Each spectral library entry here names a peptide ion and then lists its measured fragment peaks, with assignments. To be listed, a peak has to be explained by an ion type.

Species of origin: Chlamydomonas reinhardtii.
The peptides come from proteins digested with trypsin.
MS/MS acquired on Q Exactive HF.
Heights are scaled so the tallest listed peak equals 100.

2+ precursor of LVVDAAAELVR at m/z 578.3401
175.119(2) <y1>;
185.165(10) <a2>;
213.160(6) <b2>;
286.140(1) <internal VDA>;
387.271(2) <y3>;
516.316(3) <y4>;
587.350(12) <y5>;
658.390(18) <y6>;
729.425(45) <y7>;
844.453(49) <y8>;
943.520(100) <y9>;
1042.584(5) <y10>
Confidence: confident

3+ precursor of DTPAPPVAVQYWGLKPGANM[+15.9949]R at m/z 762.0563
189.087(2) <a2>;
217.082(2) <b2>;
268.166(3) <internal PVA>;
294.181(4) <internal PPV>;
296.124(6) <b3-H2O>;
314.134(3) <b3>;
331.156(3) <y6^2>;
365.218(7) <internal APPV>;
385.170(3) <b4>;
395.205(2) <y7^2>;
464.287(9) <internal PPVAV>;
592.343(10) <internal PPVAVQ>;
597.309(51) <y6-CH4SO>;
661.307(60) <y6>;
718.866(3) <y12^2>;
725.405(10) <y7-CH4SO>;
736.390(4) <y13-CH4SO^2>;
768.390(6) <y13^2>;
771.913(16) <y14-CH4SO^2>;
789.404(9) <y7>;
803.905(21) <y14^2>;
821.444(2) <y15-CH4SO^2>;
853.443(8) <y15^2>;
869.970(35) <y16-CH4SO^2>;
895.507(24) <y9-CH4SO>;
901.973(45) <y16^2>;
918.498(100) <y17-CH4SO^2>;
950.498(66) <y17^2>;
959.508(21) <y9>;
1145.592(19) <y10>;
1244.653(23) <y11-CH4SO>;
1308.654(13) <y11>;
1372.705(29) <y12-CH4SO>;
1436.693(16) <y12>;
1542.809(12) <y14-CH4SO>
Confidence: confident